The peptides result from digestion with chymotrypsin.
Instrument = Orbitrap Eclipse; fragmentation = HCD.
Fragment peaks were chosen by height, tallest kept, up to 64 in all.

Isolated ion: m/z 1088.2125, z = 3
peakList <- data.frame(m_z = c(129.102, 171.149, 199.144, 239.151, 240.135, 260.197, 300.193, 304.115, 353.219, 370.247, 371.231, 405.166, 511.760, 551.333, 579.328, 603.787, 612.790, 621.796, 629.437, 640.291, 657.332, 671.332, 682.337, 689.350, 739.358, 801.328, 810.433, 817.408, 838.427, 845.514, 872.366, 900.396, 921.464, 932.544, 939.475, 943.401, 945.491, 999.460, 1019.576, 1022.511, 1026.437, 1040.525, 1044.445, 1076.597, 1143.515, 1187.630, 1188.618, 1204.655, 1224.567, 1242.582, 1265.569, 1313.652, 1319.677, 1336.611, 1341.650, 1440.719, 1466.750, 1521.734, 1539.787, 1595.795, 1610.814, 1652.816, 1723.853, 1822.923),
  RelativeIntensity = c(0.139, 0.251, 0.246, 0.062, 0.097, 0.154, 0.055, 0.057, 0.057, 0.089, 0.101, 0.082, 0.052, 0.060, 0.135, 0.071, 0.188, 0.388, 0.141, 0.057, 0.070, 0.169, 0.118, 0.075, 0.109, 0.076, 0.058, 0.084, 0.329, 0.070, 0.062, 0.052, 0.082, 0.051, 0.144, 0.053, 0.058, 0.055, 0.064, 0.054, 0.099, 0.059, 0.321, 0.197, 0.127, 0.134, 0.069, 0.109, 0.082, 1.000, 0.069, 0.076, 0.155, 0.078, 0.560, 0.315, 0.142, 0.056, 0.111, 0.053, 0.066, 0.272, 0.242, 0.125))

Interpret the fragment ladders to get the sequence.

The precursor sits at m/z 1088.2125 with charge 3+, so the neutral mass is 3261.616 Da.

Take water plus a proton (19.018) as the start and read the y series from the C-terminus:
y2 260.197: +241.179 = maybe K + L/I; order not shown
y 629.437: +369.240 = a gap that this step does not resolve
y 845.514: +216.077 = maybe D + T, or E + S; order not shown
y 932.544: +87.030 = S
y 1019.576: +87.032 = S
y 1076.597: +57.021 = G
y 1204.655: +128.058 = Q
y 1319.677: +115.022 = D
y 1466.750: +147.073 = F
y 1595.795: +129.045 = E
y 1652.816: +57.021 = G
y 1723.853: +71.037 = A
y 1822.923: +99.070 = V
From the last y ion up to MH+: 1439.70 = a gap that this step does not resolve

The b series goes from the N-terminus, and its starting value is a proton (1.007):
b2 199.144: +198.137 = a gap consistent with V + V
b3 300.193: +101.049 = T
b4 371.231: +71.038 = A
b6 579.328: +208.097 = maybe A + H; order not shown
b7 682.337: +103.009 = C
b8 739.358: +57.021 = G
b9 838.427: +99.069 = V
b10 939.475: +101.048 = T
b11 1040.525: +101.050 = T
b13 1242.582: +202.057 = maybe D + S; order not shown
b14 1341.650: +99.068 = V
b15 1440.719: +99.069 = V
b16 1539.787: +99.068 = V
b17 1610.814: +71.027 = A

From these steps alone: {198.137}TA{208.097}CGVTT{202.057}VVVAGEFDQGSS{216.077}{369.240}{241.179}.

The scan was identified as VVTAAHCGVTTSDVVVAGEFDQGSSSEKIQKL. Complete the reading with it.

VV accounts for the 198.137 gap (calc. 198.137).
AH accounts for the 208.097 gap (calc. 208.096).
SD accounts for the 202.057 gap (calc. 202.059).
SE accounts for the 216.077 gap (calc. 216.075).
KIQ accounts for the 369.240 gap (calc. 369.238).
KL accounts for the 241.179 gap (calc. 241.179).
Its calculated mass is 3261.619 Da, and the precursor gives 3261.616.

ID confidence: high, 99%
Interpreted peaks: 171.149 a2, 199.144 b2, 260.197 y2, 300.193 b3, 304.115 internal TSD, 353.219 b4-18, 370.247 y3-18, 371.231 b4, 405.166 internal TTSD, 511.760 b11-18^2, 551.333 a6, 579.328 b6, 612.790 b13-18^2, 621.796 b13^2, 629.437 y5, 671.332 b14^2, 682.337 b7, 739.358 b8, 810.433 a9, 838.427 b9, 845.514 y7, 921.464 b10-18, 932.544 y8, 939.475 b10, 1019.576 y9, 1022.511 b11-18, 1040.525 b11, 1076.597 y10, 1187.630 y11-17, 1204.655 y11, 1224.567 b13-18, 1242.582 b13, 1313.652 a14, 1319.677 y12, 1341.650 b14, 1440.719 b15, 1466.750 y13, 1539.787 b16, 1595.795 y14, 1610.814 b17, 1652.816 y15, 1723.853 y16, 1822.923 y17